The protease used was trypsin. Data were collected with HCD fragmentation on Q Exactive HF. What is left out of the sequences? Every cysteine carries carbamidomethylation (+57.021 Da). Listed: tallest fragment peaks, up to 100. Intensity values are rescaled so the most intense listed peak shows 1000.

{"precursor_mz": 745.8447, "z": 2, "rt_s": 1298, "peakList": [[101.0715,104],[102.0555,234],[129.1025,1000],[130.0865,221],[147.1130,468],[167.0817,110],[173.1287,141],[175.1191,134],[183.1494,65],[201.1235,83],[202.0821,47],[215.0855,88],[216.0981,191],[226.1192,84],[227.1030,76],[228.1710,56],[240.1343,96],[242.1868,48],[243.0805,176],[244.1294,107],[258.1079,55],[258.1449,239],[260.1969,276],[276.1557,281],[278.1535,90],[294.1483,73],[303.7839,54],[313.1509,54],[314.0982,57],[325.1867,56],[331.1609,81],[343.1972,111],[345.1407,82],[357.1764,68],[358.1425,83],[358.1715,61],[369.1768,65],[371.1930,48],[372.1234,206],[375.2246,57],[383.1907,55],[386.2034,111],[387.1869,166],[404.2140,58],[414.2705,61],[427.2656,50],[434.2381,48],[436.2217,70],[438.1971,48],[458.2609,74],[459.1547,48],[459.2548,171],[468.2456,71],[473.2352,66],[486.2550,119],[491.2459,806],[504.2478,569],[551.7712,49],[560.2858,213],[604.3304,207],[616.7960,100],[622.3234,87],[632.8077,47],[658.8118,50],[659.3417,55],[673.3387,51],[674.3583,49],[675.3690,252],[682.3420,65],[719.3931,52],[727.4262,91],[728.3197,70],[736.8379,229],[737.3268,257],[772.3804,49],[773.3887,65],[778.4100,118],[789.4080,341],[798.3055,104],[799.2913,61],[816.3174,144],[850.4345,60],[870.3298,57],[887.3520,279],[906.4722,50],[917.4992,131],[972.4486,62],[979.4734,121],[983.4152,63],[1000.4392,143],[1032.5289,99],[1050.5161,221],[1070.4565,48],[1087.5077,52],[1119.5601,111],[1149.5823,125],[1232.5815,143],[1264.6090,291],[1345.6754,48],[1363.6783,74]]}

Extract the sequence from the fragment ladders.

The precursor ion (m/z 745.8447, charge 2+) has a neutral mass of 1489.675 Da.

y series, read from the C-terminus, beginning at water plus a proton (19.018):
y1 147.1130: +128.0952 = K
y2 276.1557: +129.0427 = E
y3 404.2140: +128.0583 = Q
y4 491.2459: +87.0319 = S
y5 604.3304: +113.0845 = L/I
y6 675.3690: +71.0386 = A
y7 789.4080: +114.0390 = N
y8 917.4992: +128.0912 = K
y9 1032.5289: +115.0297 = D
y10 1119.5601: +87.0312 = S
MH+ minus the last y ion: 371.12 = a gap, left open

b ladder from the N-terminus, baseline proton = 1.007:
b? 243.0805: +242.0732 = a gap, left open
b? 372.1234: +129.0429 = E
b? 459.1547: +87.0313 = S
b? 816.3174: +357.1627 = a gap, left open
b? 887.3520: +71.0346 = A
b? 1000.4392: +113.0872 = L/I

Together the steps give {242.0732}ESDKNALSQEK, with each open stretch written as its mass. L = Leu or Ile.

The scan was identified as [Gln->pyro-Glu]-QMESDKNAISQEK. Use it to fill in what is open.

242.0732 Da is [Gln->pyro-Glu]-QM, whose residues add up to 242.073.
Calculated mass 1489.672 Da; observed 1489.675 Da.

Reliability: 0.99
Identified fragments:
mz,ion
101.0715,Q immonium
102.0555,E immonium
129.1025,y1-H2O
130.0865,y1-NH3
147.1130,y1
173.1287,IS-CO internal
201.1235,IS internal
215.0855,a2
216.0981,SQ internal
243.0805,b2
244.1294,DK internal
258.1079,QE internal
258.1449,y2-H2O
276.1557,y2
313.1509,SDK-H2O internal
331.1609,SDK internal
345.1407,SQE internal
358.1715,DKN internal
372.1234,b3
386.2034,y3-H2O
387.1869,y3-NH3
404.2140,y3
427.2656,KNAI internal
459.1547,b4
459.2548,y8(2+)
473.2352,y4-H2O
491.2459,y4
551.7712,y10-NH3(2+)
560.2858,y10(2+)
604.3304,y5
675.3690,y6
736.8379,p-H2O(2+)
737.3268,p-NH3(2+)
772.3804,y7-NH3
789.4080,y7
798.3055,b7-H2O
799.2913,b7-NH3
816.3174,b7
870.3298,b8-NH3
887.3520,b8
917.4992,y8
972.4486,a9
983.4152,b9-NH3
1000.4392,b9
1032.5289,y9
1070.4565,b10-NH3
1119.5601,y10